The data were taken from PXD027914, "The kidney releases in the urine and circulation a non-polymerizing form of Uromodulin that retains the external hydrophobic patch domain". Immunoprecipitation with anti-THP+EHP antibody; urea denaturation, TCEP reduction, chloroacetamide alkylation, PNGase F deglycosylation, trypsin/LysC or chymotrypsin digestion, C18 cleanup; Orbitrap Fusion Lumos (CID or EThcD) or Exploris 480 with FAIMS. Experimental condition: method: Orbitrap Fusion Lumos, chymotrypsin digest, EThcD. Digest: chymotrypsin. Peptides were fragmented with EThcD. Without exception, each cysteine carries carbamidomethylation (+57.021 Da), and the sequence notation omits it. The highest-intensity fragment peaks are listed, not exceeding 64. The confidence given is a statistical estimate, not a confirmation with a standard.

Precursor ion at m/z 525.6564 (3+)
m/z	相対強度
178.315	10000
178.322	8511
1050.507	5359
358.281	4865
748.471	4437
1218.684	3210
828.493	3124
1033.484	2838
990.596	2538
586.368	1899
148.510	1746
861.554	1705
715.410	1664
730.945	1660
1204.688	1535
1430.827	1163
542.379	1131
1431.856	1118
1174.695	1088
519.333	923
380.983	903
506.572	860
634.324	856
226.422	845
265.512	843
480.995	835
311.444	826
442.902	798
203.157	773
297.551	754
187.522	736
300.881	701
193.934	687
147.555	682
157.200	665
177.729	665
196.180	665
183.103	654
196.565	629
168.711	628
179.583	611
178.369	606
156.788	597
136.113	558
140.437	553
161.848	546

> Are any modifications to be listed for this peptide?
None.

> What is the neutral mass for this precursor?
Subtract 1.00728 from the m/z and multiply the result by 3: 1573.947 Da.

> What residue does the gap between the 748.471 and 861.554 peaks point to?
Difference 113.083, in line with leucine or isoleucine (L/I) (residue mass 113.084).

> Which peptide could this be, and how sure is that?
- KLVDKFLEDVKKL (99%)

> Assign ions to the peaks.
358.281 [c3], 748.471 [c6], 1218.684 [z10], 828.493 [z7], 990.596 [c8], 586.368 [z5], 861.554 [c7], 715.410 [z6], 730.945 [c12 2+], 1204.688 [c10], 1430.827 [z12]

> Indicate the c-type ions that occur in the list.
c3, c6, c7, c8, c10 and c12.

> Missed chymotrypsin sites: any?
It contains 3, located after L2, F6 and L7.

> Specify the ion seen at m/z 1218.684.
mz=1218.684; ion=z10; description=the last 10 residues (DKFLEDVKKL), charge 1+

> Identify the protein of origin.
Alpha-1-antitrypsin (SERPINA1, P01009), residues 149 to 161.